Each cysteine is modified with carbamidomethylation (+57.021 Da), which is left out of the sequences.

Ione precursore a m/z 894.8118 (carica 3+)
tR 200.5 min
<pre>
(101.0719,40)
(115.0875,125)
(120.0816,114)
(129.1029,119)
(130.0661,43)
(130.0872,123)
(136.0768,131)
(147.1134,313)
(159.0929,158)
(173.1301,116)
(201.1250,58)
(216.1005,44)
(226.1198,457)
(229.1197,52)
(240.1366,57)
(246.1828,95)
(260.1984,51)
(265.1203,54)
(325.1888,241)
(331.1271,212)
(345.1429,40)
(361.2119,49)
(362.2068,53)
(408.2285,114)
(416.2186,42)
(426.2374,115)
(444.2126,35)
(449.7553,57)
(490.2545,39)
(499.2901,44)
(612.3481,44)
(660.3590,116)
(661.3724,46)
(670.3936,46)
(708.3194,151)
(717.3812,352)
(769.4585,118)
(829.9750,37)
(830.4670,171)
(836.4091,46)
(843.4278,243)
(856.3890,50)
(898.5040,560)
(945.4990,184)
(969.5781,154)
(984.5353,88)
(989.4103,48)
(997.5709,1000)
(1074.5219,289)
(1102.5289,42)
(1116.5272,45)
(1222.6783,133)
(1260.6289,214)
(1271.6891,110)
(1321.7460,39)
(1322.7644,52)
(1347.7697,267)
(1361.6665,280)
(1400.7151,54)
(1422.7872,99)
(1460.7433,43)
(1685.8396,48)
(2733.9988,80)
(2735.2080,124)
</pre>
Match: ALRETVVEVPQVTWEDIGGLEDVK (prob. 99%)
Error: +8.3 ppm; Source protein: Transitional endoplasmic reticulum ATPase (VCP, P55072); Protein positions: 463-486
Interpreted peaks:
<pre>
(101.0719,40) "imm(Q)"
(115.0875,125) "?"
(120.0816,114) "?"
(129.1029,119) "y1-H2O"
(130.0661,43) "?"
(130.0872,123) "y1-NH3"
(136.0768,131) "?"
(147.1134,313) "y1"
(159.0929,158) "imm(W)"
(173.1301,116) "TV-CO internal"
(201.1250,58) "TV internal"
(216.1005,44) "?"
(226.1198,457) "PQ internal"
(229.1197,52) "VE internal"
(240.1366,57) "?"
(246.1828,95) "y2"
(260.1984,51) "?"
(265.1203,54) "?"
(325.1888,241) "VPQ internal"
(331.1271,212) "?"
(345.1429,40) "?"
(361.2119,49) "y3"
(362.2068,53) "?"
(408.2285,114) "?"
(416.2186,42) "?"
(426.2374,115) "PQVT internal"
(444.2126,35) "?"
(449.7553,57) "b8++"
(490.2545,39) "y4"
(499.2901,44) "b9++"
(612.3481,44) "?"
(660.3590,116) "y6"
(661.3724,46) "b12++"
(670.3936,46) "b6"
(708.3194,151) "?"
(717.3812,352) "y7"
(769.4585,118) "b7"
(829.9750,37) "?"
(830.4670,171) "y8"
(836.4091,46) "?"
(843.4278,243) "y15++"
(856.3890,50) "?"
(898.5040,560) "b8"
(945.4990,184) "y9"
(969.5781,154) "a9"
(984.5353,88) "?"
(989.4103,48) "?"
(997.5709,1000) "b9"
(1074.5219,289) "y10"
(1102.5289,42) "?"
(1116.5272,45) "?"
(1222.6783,133) "b11"
(1260.6289,214) "y11"
(1271.6891,110) "?"
(1321.7460,39) "b12"
(1322.7644,52) "?"
(1347.7697,267) "?"
(1361.6665,280) "y12"
(1400.7151,54) "?"
(1422.7872,99) "b13"
(1460.7433,43) "y13"
(1685.8396,48) "y15"
(2733.9988,80) "?"
(2735.2080,124) "?"
</pre>

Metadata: Sample from Homo sapiens. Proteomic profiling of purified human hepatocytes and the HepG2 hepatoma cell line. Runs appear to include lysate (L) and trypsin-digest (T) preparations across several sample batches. Sample details: method: Q Exactive, LC-MS/MS. These are HCD spectra.